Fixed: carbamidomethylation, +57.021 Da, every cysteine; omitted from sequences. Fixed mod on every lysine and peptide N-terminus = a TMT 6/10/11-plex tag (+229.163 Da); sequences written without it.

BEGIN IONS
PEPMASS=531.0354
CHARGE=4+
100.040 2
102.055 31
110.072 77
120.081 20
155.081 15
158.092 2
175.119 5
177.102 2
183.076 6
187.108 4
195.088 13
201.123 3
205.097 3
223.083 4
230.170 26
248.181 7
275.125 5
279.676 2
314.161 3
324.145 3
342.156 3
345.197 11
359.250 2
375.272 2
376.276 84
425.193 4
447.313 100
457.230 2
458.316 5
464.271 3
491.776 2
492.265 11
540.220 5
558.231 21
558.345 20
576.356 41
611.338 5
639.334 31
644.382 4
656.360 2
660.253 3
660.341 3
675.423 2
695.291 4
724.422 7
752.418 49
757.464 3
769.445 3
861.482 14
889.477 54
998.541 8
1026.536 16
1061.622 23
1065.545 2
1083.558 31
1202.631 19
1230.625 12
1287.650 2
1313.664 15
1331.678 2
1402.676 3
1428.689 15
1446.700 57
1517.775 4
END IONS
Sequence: DFFLHHGFTDVEAK
Confidence in the match: almost certain
PTMs: only the fixed ones
Molecular formula: C94[13C]8H147N21[15N]2O26
Monoisotopic mass: 2120.1097 Da
Precursor mass error: +1.3 ppm
Cleavages seen: 13 of 13
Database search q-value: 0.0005
From protein: Uncharacterized N-acetyltransferase SAV1176 (SAV1176, Q931T2)
Location: 121-134
Species: Staphylococcus aureus
Neutral mass: 2120.112 Da
Order not fixed by the main ion series: none
Peak labels: 447.313: y2, 376.276: y1, 110.072: H immonium, 1446.700: b10, 889.477: b5, 752.418: b4, 576.356: y3, 639.334: b3, 102.055: E immonium, 1083.558: b7, 230.170: tag ion, 558.345: y3-H2O, 120.081: F immonium, 1202.631: a8, 1026.536: b6, 1428.689: b10-H2O, 1313.664: b9-H2O, 861.482: a5, 195.088: internal-HG, 1230.625: b8, 492.265: b2, 345.197: b1, 998.541: a6, 724.422: a4, 611.338: a3, 275.125: internal-HH, 342.156: internal-HGF, 464.271: a2, 205.097: internal-GF, 279.676: y3-H2O++, 177.102: internal-GF-CO, 1065.545: b7-H2O, 675.423: y4, 1331.678: b9, 359.250: y1-NH3

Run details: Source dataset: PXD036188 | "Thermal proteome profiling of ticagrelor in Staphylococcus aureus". The specimen is from Staphylococcus aureus. Two-dimensional thermal proteome profiling (temperature and ticagrelor concentration) was used to find proteins whose stability or abundance changes when Staphylococcus aureus lysate or live cells are exposed to the antiplatelet drug ticagrelor. This was part of a study of drug combinations in Gram-positive bacteria, where ticagrelor synergised with cationic antibiotics. Sample conditions: tmt mix: ticagrelor doses and temperatures (2D thermal proteome profiling). Proteolysis was carried out with trypsin. Instrument used: Q Exactive.